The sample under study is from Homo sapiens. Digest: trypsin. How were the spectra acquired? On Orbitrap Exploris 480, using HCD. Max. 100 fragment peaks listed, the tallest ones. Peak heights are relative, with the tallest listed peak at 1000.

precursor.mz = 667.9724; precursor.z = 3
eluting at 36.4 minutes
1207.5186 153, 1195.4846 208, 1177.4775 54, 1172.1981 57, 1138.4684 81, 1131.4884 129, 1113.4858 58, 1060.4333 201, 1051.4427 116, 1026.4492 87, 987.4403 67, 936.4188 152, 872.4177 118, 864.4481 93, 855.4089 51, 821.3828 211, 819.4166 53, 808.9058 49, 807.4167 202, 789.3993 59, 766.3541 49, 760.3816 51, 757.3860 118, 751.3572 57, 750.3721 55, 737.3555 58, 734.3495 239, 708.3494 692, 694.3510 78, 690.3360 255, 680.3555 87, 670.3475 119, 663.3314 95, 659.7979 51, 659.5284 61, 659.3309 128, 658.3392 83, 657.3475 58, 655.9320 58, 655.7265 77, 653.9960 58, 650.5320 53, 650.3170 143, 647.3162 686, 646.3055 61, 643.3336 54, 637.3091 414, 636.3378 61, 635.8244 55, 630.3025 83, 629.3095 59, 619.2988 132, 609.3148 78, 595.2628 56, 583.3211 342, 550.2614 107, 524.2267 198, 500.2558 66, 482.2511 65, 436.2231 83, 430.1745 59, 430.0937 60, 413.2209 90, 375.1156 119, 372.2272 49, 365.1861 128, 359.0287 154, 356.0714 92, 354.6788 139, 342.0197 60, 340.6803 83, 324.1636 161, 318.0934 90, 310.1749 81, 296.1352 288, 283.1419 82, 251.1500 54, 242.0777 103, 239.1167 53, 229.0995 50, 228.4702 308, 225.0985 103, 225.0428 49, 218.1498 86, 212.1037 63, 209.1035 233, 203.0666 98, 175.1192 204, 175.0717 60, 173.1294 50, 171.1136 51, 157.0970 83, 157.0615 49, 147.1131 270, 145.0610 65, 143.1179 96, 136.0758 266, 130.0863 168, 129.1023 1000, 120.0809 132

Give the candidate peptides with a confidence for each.
AHSPMIAVGSDDSSPNAM[+15.9949]AK (99%)

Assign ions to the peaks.
  129.1023 y1-H2O
  130.0863 y1-NH3
  143.1179 int AV-CO
  145.0610 int GS
  147.1131 y1
  157.0615 int SS-H2O
  157.0970 int VG
  171.1136 int AV
  175.0717 int SS
  203.0666 int SD
  209.1035 b2
  212.1037 int PN
  218.1498 y2
  225.0985 int HS
  229.0995 int PM
  283.1419 int PNA
  296.1352 b3
  318.0934 int SDD
  324.1636 y6++
  354.6788 b7++
  365.1861 y3
  372.2272 y4-CH4SO
  375.1156 int GSDD
  413.2209 int PMIA
  430.1745 int PNAM[+15.9949]
  436.2231 y4
  524.2267 b5
  550.2614 y5
  583.3211 y6-CH4SO
  609.3148 a6
  619.2988 b6-H2O
  637.3091 b6
  647.3162 y6
  670.3475 y7-CH4SO
  680.3555 a7
  690.3360 b7-H2O
  708.3494 b7
  734.3495 y7
  757.3860 y8-CH4SO
  789.3993 b8-H2O
  807.4167 b8
  821.3828 y8
  864.4481 b9
  936.4188 y9
  987.4403 y10-CH4SO
  1051.4427 y10
  1131.4884 y12-CH4SO
  1138.4684 y11
  1177.4775 y12-H2O
  1195.4846 y12

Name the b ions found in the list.
b2, b3, b5, b6, b7, b8 and b9.